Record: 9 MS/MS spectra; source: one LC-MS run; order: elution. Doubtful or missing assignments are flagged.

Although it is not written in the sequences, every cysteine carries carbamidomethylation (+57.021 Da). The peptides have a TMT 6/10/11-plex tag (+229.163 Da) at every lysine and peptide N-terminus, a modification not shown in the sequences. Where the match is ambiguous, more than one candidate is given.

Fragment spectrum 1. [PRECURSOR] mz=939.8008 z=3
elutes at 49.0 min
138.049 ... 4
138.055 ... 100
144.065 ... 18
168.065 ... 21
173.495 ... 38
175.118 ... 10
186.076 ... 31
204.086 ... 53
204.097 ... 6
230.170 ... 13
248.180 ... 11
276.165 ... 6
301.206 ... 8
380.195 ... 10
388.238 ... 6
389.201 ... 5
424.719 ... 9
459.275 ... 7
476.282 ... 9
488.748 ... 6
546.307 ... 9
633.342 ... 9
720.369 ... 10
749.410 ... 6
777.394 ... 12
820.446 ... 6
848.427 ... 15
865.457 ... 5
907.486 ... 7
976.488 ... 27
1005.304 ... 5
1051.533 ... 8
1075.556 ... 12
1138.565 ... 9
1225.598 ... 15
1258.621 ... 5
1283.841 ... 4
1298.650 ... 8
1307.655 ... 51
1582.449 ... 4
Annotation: 138.055 = HexNAc fragment oxonium; 144.065 = HexNAc fragment oxonium; 168.065 = HexNAc-2H2O oxonium; 175.118 = y1; 186.076 = HexNAc-H2O oxonium; 204.086 = HexNAc oxonium; 230.170 = whole tag; 276.165 = y2; 301.206 = b1; 388.238 = b2; 459.275 = b3; 476.282 = y4; 546.307 = b4; 633.342 = b5; 720.369 = b6; 749.410 = y7; 777.394 = b7; 820.446 = y8; 848.427 = b8; 907.486 = y9; 976.488 = b9; 1051.533 = y11; 1075.556 = b10; 1138.565 = y12; 1225.598 = y13; 1258.621 = b13-H2O; 1307.655 = Y0^2
First choice: ASASSSGAQVGGSISSGSSASSVTVTR, carrying O-linked sugar of composition HexNAc1 (+203.079 Da) at an undetermined site
How sure: strong, 90%

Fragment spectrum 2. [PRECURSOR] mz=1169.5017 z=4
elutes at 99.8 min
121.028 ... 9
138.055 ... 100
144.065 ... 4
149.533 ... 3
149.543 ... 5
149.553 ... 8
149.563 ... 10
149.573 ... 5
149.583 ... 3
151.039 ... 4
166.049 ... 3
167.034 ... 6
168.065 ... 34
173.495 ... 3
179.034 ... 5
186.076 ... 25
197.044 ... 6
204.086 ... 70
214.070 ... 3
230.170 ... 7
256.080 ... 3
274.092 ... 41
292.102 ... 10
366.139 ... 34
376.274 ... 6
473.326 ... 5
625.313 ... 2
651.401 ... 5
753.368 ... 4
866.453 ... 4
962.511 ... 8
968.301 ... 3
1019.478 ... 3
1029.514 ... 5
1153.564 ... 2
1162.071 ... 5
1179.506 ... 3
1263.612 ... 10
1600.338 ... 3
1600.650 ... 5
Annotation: 138.055 = HexNAc fragment oxonium; 144.065 = HexNAc fragment oxonium; 168.065 = HexNAc-2H2O oxonium; 186.076 = HexNAc-H2O oxonium; 204.086 = HexNAc oxonium; 230.170 = whole tag; 274.092 = NeuAc-H2O oxonium; 292.102 = NeuAc oxonium; 366.139 = HexHexNAc oxonium; 376.274 = y1; 625.313 = b3; 651.401 = y3; 753.368 = b5; 866.453 = b6; 1029.514 = b7; 1162.071 = Y0^2; 1263.612 = Y1^2
First choice: EHEGAIYPDNTTDFQK carrying about 2352 Da of N-glycan of unsettled composition
How sure: strong, 90%

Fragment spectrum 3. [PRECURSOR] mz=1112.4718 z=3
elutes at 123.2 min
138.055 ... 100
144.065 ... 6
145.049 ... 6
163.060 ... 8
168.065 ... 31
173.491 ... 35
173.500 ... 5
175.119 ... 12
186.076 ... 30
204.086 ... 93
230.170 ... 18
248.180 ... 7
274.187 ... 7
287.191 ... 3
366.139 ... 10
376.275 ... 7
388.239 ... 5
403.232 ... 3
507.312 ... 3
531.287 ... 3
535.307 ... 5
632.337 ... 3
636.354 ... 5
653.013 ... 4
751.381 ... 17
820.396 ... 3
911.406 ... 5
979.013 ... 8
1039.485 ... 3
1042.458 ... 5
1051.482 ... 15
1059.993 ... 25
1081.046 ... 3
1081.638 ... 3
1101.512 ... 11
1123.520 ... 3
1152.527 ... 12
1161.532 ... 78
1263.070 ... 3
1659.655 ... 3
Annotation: 138.055 = HexNAc fragment oxonium; 144.065 = HexNAc fragment oxonium; 168.065 = HexNAc-2H2O oxonium; 175.119 = y1; 186.076 = HexNAc-H2O oxonium; 204.086 = HexNAc oxonium; 230.170 = whole tag; 274.187 = y2; 287.191 = b1; 366.139 = HexHexNAc oxonium; 388.239 = b2; 403.232 = y3; 507.312 = a3; 531.287 = y4; 535.307 = b3; 632.337 = y5; 636.354 = b4; 751.381 = b5; 911.406 = b6; 1042.458 = b7; 1059.993 = Y0^2; 1161.532 = Y1^2; 1263.070 = Y2^2
First choice: GTFTDCMLSN(HexNAc2Hex5)MTQEVR
How sure: strong, 90%
Modified residues: an N-glycan of composition HexNAc2Hex5 on N10
Order not fixed by the main ion series: L8-M11

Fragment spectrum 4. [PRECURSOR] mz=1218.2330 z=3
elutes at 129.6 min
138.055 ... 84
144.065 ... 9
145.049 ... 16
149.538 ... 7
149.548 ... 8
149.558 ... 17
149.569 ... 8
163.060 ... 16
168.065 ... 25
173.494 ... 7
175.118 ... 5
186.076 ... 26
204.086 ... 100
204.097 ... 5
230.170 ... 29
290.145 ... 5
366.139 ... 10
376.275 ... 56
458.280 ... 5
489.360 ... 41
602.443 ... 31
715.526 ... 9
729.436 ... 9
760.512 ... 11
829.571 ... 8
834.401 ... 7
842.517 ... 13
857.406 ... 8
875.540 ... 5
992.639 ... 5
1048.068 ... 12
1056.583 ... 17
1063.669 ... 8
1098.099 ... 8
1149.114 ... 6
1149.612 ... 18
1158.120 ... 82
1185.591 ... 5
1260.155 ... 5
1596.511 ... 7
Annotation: 138.055 = HexNAc fragment oxonium; 144.065 = HexNAc fragment oxonium; 168.065 = HexNAc-2H2O oxonium; 186.076 = HexNAc-H2O oxonium; 204.086 = HexNAc oxonium; 230.170 = whole tag; 366.139 = HexHexNAc oxonium; 376.275 = y1; 489.360 = y2; 602.443 = y3; 715.526 = y4; 829.571 = y5; 992.639 = y6; 1056.583 = Y0^2; 1063.669 = y7; 1158.120 = Y1^2
First choice: TAN(HexNAc2Hex7)DTSTEAYNLLLK
How sure: strong, 90%
Modified residues: an N-glycan of composition HexNAc2Hex7 on N3
Order not fixed by the main ion series: T1-E8

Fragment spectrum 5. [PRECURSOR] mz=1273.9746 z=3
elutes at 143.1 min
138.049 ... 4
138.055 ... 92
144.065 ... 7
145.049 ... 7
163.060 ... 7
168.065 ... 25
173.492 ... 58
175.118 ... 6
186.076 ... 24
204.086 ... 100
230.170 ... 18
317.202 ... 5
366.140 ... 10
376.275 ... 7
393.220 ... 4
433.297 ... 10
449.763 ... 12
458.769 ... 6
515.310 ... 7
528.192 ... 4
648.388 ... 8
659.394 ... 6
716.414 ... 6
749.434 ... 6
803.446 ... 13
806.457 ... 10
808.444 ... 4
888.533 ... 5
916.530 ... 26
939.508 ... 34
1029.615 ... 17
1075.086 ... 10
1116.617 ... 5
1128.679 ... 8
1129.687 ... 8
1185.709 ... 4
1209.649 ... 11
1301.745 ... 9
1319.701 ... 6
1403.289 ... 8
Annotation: 138.055 = HexNAc fragment oxonium; 144.065 = HexNAc fragment oxonium; 168.065 = HexNAc-2H2O oxonium; 186.076 = HexNAc-H2O oxonium; 204.086 = HexNAc oxonium; 230.170 = whole tag; 317.202 = b1; 366.140 = HexHexNAc oxonium; 376.275 = y1; 433.297 = y2; 528.192 = Hex2HexNAc oxonium; 648.388 = y4; 659.394 = b4; 716.414 = b5; 749.434 = y5; 803.446 = b6; 806.457 = y6; 888.533 = a7; 916.530 = b7; 1029.615 = b8; 1116.617 = y9; 1128.679 = b9; 1129.687 = b9 iso1; 1185.709 = b10; 1301.745 = Y0^2; 1403.289 = Y1^2
First choice: SLTQGSLIVGSLTPVN(HexNAc2Hex5)GTSQGK via the M+1 peak
How sure: strong, 90%
Modified residues: an N-glycan of composition HexNAc2Hex5 on N16
Order not fixed by the main ion series: L2-Q4, S11-T13, P14-N16, S19-Q20

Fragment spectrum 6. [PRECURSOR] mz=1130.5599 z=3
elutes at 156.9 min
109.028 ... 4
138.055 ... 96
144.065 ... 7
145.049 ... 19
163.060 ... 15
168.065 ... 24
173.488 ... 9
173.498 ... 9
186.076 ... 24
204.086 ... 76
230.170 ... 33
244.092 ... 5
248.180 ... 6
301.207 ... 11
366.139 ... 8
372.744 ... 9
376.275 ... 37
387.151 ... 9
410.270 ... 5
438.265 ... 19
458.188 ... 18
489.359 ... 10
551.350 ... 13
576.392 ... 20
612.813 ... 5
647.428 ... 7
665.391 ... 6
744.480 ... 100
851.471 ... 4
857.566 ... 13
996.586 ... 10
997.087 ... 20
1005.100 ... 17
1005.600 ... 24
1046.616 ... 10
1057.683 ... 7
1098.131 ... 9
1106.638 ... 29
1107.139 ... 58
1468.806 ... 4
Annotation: 138.055 = HexNAc fragment oxonium; 144.065 = HexNAc fragment oxonium; 168.065 = HexNAc-2H2O oxonium; 186.076 = HexNAc-H2O oxonium; 204.086 = HexNAc oxonium; 230.170 = whole tag; 301.207 = b1; 366.139 = HexHexNAc oxonium; 372.744 = y5^2; 376.275 = y1; 410.270 = a2; 438.265 = b2; 489.359 = y2; 551.350 = b3; 576.392 = y3; 647.428 = y4; 665.391 = b4; 744.480 = y5; 851.471 = b5; 857.566 = y6; 1005.100 = Y0^2; 1005.600 = Y0^2 iso1; 1057.683 = y8; 1106.638 = Y1^2; 1107.139 = Y1^2 iso1
First choice: AHLN(HexNAc2Hex6)WTSLLPASIK via the M+2 peak
How sure: strong, 90%
Modified residues: an N-glycan of composition HexNAc2Hex6 on N4
Order not fixed by the main ion series: S7-L8

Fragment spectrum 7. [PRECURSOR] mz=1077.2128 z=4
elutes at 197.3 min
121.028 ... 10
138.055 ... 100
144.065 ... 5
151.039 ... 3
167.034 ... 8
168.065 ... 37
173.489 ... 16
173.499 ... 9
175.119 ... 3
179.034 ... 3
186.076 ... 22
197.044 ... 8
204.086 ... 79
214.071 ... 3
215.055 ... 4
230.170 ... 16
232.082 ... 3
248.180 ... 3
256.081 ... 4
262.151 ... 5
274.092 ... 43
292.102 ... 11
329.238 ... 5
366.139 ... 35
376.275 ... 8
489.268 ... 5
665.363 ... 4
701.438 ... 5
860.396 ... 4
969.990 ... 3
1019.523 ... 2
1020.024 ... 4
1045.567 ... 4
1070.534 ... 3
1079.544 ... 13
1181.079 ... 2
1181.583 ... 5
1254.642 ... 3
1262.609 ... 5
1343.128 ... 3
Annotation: 138.055 = HexNAc fragment oxonium; 144.065 = HexNAc fragment oxonium; 168.065 = HexNAc-2H2O oxonium; 175.119 = y1; 186.076 = HexNAc-H2O oxonium; 204.086 = HexNAc oxonium; 230.170 = whole tag; 262.151 = y2; 329.238 = b1; 366.139 = HexHexNAc oxonium; 489.268 = b2; 860.396 = b5; 1070.534 = b7; 1079.544 = Y1^2; 1181.079 = Y2^2; 1181.583 = Y2^2 iso1; 1254.642 = b9; 1343.128 = Y4^2
First choice: VCPNCPLLAPLNDSR carrying about 2351 Da of N-glycan of unsettled composition
How sure: strong, 90%

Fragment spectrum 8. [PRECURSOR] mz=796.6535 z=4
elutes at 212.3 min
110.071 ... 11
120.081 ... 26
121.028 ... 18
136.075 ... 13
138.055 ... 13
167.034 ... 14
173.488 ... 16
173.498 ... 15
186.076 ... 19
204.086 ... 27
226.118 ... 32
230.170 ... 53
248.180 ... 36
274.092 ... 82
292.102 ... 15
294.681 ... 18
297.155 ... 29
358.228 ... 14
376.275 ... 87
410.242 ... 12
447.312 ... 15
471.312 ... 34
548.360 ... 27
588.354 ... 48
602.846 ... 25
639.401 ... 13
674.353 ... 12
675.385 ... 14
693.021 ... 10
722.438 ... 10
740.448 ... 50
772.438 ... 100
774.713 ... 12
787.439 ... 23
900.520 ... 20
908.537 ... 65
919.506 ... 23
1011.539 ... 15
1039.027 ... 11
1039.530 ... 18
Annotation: none made
First choice: none found

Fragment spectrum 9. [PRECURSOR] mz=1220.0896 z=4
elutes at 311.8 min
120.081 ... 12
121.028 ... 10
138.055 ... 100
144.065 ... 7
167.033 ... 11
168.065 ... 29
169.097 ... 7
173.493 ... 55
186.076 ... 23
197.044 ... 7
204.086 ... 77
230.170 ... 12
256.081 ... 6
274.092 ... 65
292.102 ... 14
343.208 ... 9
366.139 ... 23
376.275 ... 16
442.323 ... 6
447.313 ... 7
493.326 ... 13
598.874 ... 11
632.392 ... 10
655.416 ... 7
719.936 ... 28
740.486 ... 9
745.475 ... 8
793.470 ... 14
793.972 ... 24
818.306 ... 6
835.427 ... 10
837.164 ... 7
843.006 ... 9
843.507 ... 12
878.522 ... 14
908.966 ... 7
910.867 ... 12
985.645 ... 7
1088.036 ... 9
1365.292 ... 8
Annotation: none made
First choice: no confident match

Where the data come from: Species sampled: Sus scrofa domesticus. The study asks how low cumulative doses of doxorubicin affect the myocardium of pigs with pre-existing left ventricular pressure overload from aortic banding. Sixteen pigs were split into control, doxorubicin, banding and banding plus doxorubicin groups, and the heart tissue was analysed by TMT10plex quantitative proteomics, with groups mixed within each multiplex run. Recorded for this sample: strain: Large White; material: myocardial tissue. Enzyme: trypsin. Precursors were fragmented using HCD; instrument: Orbitrap Fusion.